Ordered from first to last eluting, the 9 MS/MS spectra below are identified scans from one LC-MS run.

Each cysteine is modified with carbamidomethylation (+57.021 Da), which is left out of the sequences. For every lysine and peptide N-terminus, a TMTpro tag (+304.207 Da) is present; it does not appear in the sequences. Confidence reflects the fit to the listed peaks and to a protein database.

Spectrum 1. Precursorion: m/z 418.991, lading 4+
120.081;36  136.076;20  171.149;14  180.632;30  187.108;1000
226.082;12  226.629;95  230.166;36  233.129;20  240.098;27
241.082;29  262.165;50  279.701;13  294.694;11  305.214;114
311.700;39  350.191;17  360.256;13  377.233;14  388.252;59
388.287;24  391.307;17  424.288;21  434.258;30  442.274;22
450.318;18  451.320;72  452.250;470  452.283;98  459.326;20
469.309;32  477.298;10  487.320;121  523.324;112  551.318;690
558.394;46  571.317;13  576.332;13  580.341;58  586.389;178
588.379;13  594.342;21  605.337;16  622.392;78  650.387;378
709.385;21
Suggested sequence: EHQICIHK (high, 90%)
Share of listed intensity explained: 6%; Backbone bonds with an ion: 5 of 7; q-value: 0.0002; Neutral mass: 1671.935 Da
Annotation:
mz,ion
451.320,y1
588.379,y2
294.694,y2++
434.258,b1
571.317,b2
350.191,b3++
305.214,intact tag

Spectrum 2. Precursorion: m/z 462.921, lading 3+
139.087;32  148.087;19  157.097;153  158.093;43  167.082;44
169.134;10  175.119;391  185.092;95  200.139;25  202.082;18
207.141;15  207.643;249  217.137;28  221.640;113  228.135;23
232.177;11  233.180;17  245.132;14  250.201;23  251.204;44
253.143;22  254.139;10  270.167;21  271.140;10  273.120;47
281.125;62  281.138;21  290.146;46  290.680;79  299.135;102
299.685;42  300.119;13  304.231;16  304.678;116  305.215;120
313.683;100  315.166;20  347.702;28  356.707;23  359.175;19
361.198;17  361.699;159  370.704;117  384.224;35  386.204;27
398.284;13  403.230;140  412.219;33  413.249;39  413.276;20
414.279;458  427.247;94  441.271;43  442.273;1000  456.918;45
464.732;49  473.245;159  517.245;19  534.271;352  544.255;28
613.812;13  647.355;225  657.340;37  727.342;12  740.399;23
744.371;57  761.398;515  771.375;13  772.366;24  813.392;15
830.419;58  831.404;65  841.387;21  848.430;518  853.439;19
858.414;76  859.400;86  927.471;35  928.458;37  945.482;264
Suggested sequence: HPSNLMLDR (very high, 99%)
Share of listed intensity explained: 84%; Backbone bonds with an ion: 8 of 8; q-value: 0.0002; Neutral mass: 1385.741 Da
Annotation:
mz,ion
175.119,y1
290.146,y2
403.230,y3
534.271,y4
647.355,y5
761.398,y6
848.430,y7
945.482,y8
473.245,y8++
442.273,b1
221.640,b1++
270.167,b2++
313.683,b3++
740.399,b4
370.704,b4++
427.247,b5++
158.093,y1-NH3
273.120,y2-NH3
386.204,y3-NH3
517.245,y4-NH3
744.371,y6-NH3
830.419,y7-H2O
831.404,y7-NH3
927.471,y8-H2O
928.458,y8-NH3
464.732,y8-NH3++
304.678,b3-H2O++
361.699,b4-H2O++
414.279,a1
456.918,p-H2O+++
157.097,int. PS-CO
167.082,int. PS-H2O
185.092,int. PS
200.139,int. NL-CO
202.082,int. SN
217.137,int. LM-CO
228.135,int. NL
245.132,int. LM
281.125,int. PSN-H2O
299.135,int. PSN
315.166,int. SNL
359.175,int. NLM
412.219,int. PSNL
305.215,intact tag

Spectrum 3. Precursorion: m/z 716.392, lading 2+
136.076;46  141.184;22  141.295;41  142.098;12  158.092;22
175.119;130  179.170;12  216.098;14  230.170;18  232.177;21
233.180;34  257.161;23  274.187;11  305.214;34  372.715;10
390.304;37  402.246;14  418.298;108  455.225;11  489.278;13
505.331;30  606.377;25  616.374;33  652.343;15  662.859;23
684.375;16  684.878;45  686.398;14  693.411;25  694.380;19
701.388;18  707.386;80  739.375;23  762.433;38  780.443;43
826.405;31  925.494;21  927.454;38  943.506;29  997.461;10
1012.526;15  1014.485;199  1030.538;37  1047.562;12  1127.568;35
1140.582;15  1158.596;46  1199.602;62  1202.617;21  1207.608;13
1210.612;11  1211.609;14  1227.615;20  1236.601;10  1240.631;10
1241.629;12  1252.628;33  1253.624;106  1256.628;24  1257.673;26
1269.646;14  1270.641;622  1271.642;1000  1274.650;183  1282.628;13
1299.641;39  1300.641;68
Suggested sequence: LSTSSYSQVR (very high, 99%)
Share of listed intensity explained: 31%; Backbone bonds with an ion: 9 of 9; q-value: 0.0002; Neutral mass: 1430.769 Da
Annotation:
mz,ion
175.119,y1
274.187,y2
402.246,y3
489.278,y4
652.343,y5
739.375,y6
826.405,y7
927.454,y8
1014.485,y9
418.298,b1
505.331,b2
606.377,b3
693.411,b4
780.443,b5
943.506,b6
1030.538,b7
1158.596,b8
1257.673,b9
158.092,y1-NH3
257.161,y2-NH3
455.225,y8-H2O++
997.461,y9-NH3
762.433,b5-H2O
925.494,b6-H2O
1012.526,b7-H2O
1140.582,b8-H2O
1240.631,b9-NH3
390.304,a1
707.386,p-H2O++
136.076,imm. Y
305.214,intact tag
1241.629,b9-NH3 M+1

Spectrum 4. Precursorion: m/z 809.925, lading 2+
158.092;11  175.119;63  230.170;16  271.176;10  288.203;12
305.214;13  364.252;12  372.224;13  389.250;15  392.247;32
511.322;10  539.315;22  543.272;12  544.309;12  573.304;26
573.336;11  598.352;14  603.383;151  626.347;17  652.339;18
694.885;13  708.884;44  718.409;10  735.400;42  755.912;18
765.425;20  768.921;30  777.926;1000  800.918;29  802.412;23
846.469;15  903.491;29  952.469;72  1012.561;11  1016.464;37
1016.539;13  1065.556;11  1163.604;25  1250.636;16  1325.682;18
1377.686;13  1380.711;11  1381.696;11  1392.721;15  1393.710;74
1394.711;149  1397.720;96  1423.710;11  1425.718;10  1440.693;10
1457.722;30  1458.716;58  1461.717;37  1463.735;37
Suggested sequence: SFSM[Oxidation]QDLTTIR (very high, 99%)
Share of listed intensity explained: 64%; Backbone bonds with an ion: 9 of 10; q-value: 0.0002; Neutral mass: 1617.835 Da
Annotation:
mz,ion
175.119,y1
288.203,y2
389.250,y3
603.383,y5
718.409,y6
846.469,y7
392.247,b1
539.315,b2
626.347,b3
1016.464,b6
158.092,y1-NH3
271.176,y2-NH3
372.224,y3-NH3
1016.539,y9-CH4SO
1163.604,y10-CH4SO
952.469,b6-CH4SO
1065.556,b7-CH4SO
364.252,a1
511.322,a2
598.352,a3
777.926,p-CH4SO++
800.918,p-H2O++
305.214,intact tag

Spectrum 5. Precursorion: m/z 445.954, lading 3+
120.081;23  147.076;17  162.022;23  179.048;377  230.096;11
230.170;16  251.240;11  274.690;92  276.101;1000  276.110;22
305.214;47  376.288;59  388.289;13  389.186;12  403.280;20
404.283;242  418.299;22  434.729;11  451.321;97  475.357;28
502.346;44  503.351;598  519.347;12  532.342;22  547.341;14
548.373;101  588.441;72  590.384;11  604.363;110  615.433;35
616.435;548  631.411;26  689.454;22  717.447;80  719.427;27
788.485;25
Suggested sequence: IEGLAPK (high, 90%)
Share of listed intensity explained: 16%; Backbone bonds with an ion: 6 of 6; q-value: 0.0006; Neutral mass: 1334.840 Da
Annotation:
mz,ion
451.321,y1
548.373,y2
274.690,y2++
418.299,b1
547.341,b2
604.363,b3
717.447,b4
788.485,b5
519.347,a2
689.454,a4
305.214,intact tag

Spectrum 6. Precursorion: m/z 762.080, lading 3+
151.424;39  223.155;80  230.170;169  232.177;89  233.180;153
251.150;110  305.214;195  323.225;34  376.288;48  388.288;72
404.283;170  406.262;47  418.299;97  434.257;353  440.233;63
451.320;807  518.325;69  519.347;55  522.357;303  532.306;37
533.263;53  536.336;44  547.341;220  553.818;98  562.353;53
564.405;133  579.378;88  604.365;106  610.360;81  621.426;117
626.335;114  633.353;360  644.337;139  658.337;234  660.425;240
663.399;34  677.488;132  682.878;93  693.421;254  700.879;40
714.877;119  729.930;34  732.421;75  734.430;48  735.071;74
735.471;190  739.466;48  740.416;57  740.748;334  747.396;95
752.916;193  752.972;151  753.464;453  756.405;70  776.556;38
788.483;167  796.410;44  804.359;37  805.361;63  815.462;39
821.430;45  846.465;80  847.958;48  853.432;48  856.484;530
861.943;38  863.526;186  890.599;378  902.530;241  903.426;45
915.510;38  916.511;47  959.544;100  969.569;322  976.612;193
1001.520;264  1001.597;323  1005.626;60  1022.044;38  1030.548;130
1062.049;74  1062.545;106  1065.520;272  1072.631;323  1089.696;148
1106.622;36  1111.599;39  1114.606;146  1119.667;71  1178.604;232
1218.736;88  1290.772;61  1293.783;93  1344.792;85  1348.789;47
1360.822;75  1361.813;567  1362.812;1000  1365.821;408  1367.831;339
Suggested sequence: LGEQM[Oxidation]ADLHLYNQK (very high, 98%)
Share of listed intensity explained: 30%; Backbone bonds with an ion: 10 of 13; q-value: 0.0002; Neutral mass: 2283.218 Da
Annotation:
mz,ion
451.320,y1
579.378,y2
693.421,y3
856.484,y4
969.569,y5
1106.622,y6
553.818,y6++
610.360,y7++
418.299,b1
604.365,b3
732.421,b4
1065.520,b7
1178.604,b8
658.337,b9++
714.877,b10++
796.410,b11++
853.432,b12++
562.353,y2-NH3
815.462,b5-CH4SO
1001.520,b7-CH4SO
1114.606,b8-CH4SO
740.748,p-CH4SO+++
756.405,p-NH3+++
305.214,intact tag

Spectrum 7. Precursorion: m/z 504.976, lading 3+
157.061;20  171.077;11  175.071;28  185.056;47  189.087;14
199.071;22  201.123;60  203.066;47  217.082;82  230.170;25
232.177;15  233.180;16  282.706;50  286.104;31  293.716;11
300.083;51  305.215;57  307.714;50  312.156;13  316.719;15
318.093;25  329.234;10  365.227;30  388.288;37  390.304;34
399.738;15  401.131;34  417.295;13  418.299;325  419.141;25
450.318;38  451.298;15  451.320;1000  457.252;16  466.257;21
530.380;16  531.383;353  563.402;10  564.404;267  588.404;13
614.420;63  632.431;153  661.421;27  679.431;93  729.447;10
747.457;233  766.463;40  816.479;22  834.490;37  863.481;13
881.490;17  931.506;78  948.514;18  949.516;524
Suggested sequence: LLTDSDLK (very high, 99%)
Share of listed intensity explained: 87%; Backbone bonds with an ion: 7 of 7; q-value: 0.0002; Neutral mass: 1511.906 Da
Annotation:
mz,ion
451.320,y1
564.404,y2
282.706,y2++
679.431,y3
766.463,y4
881.490,y5
418.299,b1
531.383,b2
632.431,b3
747.457,b4
834.490,b5
949.516,b6
661.421,y3-H2O
863.481,y5-H2O
614.420,b3-H2O
729.447,b4-H2O
816.479,b5-H2O
931.506,b6-H2O
390.304,a1
175.071,int. DS-CO
185.056,int. DS-H2O
189.087,int. TD-CO
199.071,int. TD-H2O
203.066,int. DS
217.082,int. TD
300.083,int. DSD-H2O
318.093,int. DSD
419.141,int. TDSD
305.215,intact tag

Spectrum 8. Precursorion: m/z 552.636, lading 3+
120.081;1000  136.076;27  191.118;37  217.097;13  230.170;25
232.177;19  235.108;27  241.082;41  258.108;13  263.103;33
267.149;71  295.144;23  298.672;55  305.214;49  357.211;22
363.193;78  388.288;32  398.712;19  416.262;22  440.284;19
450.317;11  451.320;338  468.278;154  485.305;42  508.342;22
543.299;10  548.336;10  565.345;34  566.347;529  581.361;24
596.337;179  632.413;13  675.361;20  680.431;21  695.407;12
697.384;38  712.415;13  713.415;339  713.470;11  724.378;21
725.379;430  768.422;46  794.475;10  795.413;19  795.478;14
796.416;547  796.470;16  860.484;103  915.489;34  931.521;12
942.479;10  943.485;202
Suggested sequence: YQEAFFDK (very high, 99%)
Share of listed intensity explained: 87%; Backbone bonds with an ion: 7 of 7; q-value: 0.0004; Neutral mass: 1654.886 Da
Annotation:
mz,ion
451.320,y1
566.347,y2
713.415,y3
357.211,y3++
860.484,y4
931.521,y5
468.278,b1
596.337,b2
725.379,b3
796.416,b4
943.485,b5
548.336,y2-H2O
695.407,y3-H2O
440.284,a1
697.384,a3
768.422,a4
915.489,a5
235.108,int. FD-CO
258.108,int. QE
263.103,int. FD
267.149,int. FF-CO
295.144,int. FF
120.081,imm. F
136.076,imm. Y
305.214,intact tag

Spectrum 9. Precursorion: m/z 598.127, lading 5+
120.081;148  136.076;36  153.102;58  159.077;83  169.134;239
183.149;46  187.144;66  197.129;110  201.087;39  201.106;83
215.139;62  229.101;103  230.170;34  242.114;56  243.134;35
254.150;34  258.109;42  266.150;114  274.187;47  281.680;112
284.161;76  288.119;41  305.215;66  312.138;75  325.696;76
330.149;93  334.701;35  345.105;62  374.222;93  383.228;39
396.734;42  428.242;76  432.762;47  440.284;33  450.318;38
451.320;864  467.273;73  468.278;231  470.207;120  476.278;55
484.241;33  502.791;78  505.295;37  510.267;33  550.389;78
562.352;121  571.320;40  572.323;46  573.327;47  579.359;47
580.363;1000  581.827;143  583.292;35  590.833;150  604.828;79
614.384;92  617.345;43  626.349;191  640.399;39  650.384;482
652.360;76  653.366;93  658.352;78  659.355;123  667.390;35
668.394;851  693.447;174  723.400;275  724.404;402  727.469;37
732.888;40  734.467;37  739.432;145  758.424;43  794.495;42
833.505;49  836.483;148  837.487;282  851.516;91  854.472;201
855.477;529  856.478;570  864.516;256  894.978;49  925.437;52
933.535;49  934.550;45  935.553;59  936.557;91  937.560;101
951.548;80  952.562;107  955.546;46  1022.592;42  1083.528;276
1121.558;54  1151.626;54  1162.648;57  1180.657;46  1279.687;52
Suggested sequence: YLSPVSAEGAQGGTIAPMTGTIEK (very high, 99%)
Share of listed intensity explained: 57%; Backbone bonds with an ion: 15 of 23; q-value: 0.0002; Neutral mass: 2985.599 Da
Annotation:
mz,ion
451.320,y1
580.363,y2
693.447,y3
794.495,y4
851.516,y5
952.562,y6
1180.657,y8
590.833,y8++
626.349,y9++
854.472,y14++
468.278,b1
668.394,b3
864.516,b5
951.548,b6
1022.592,b7
1151.626,b8
1279.687,b10
562.352,y2-H2O
281.680,y2-H2O++
833.505,y5-H2O
934.550,y6-H2O
1162.648,y8-H2O
581.827,y8-H2O++
617.345,y9-H2O++
650.384,b3-H2O
933.535,b6-H2O
440.284,a1
640.399,a3
159.077,int. SA
169.134,int. PV-CO
187.144,int. TI-CO
197.129,int. PV
201.087,int. AE
201.106,int. PM-CO
215.139,int. TI
229.101,int. PM
243.134,int. IE
258.109,int. AEG
266.150,int. SPV-H2O
284.161,int. SPV
288.119,int. SAE
312.138,int. PMT-H2O
330.149,int. PMT
383.228,int. TIAP
484.241,int. PVSAE
136.076,imm. Y
305.215,intact tag

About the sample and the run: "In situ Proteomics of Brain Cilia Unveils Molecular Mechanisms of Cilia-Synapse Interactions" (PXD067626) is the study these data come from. Taxon: Mus musculus. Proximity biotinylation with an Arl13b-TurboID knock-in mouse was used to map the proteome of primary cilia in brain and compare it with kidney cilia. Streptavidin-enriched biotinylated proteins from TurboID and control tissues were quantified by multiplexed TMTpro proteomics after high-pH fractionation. Proteins were digested with trypsin. Fragmented using HCD.